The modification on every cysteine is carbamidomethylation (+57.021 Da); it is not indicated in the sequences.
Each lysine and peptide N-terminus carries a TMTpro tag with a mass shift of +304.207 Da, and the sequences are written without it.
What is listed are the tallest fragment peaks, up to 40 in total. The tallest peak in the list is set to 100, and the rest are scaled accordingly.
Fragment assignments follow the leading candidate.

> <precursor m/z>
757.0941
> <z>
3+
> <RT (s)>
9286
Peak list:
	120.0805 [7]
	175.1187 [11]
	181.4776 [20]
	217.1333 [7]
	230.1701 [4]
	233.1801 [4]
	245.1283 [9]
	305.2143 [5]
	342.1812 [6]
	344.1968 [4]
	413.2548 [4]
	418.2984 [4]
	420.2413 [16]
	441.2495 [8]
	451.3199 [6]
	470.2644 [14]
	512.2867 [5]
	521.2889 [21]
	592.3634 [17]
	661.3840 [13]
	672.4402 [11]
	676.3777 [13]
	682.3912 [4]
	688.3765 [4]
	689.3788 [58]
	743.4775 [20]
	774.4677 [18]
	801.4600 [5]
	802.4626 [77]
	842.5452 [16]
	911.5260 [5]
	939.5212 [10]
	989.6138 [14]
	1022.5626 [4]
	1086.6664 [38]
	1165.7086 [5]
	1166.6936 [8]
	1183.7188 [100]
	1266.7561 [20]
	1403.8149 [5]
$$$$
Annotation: 175.1187 y1, 672.4402 y6, 743.4775 y7, 842.5452 y8, 989.6138 y9, 1086.6664 y10, 1183.7188 y11, 592.3634 y11^2, 420.2413 b1, 521.2889 b2, 689.3788 b4, 802.4626 b5, 939.5212 b6, 470.2644 b6^2, 1165.7086 y11-H2O, 1166.6936 y11-NH3, 1266.7561 y12-CH4SO, 1403.8149 y13-CH4SO, 1022.5626 b7-CH4SO, 661.3840 a4, 774.4677 a5, 911.5260 a6, 217.1333 int. PF-CO, 245.1283 int. PF, 342.1812 int. PPF, 344.1968 int. PFV, 441.2495 int. PPFV, 512.2867 int. PPFVA, 120.0805 imm. F, 305.2143 intact tag
Top hit: DTPALHM[Oxidation]PPFVAGLTLLR
Probability: 99%
Could also be: none
PTMs: oxidation on M7
Chemical formula: C98[13C]7H170N24[15N]2O27S
Monoisotopic mass: 2268.2625 Da
Mass error: -0.9 ppm
Residues whose order the peaks leave open: P3-A4, G13-L17

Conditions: Species listed for the study: Homo sapiens and Mus musculus. Sample details: run type: fraction series; material: hippocampus; tmt channels: wild type and Crbn knockout mice (4 each); fraction: 14. Proteins were subjected to digestion with trypsin. Spectra were recorded on Orbitrap Eclipse using HCD fragmentation.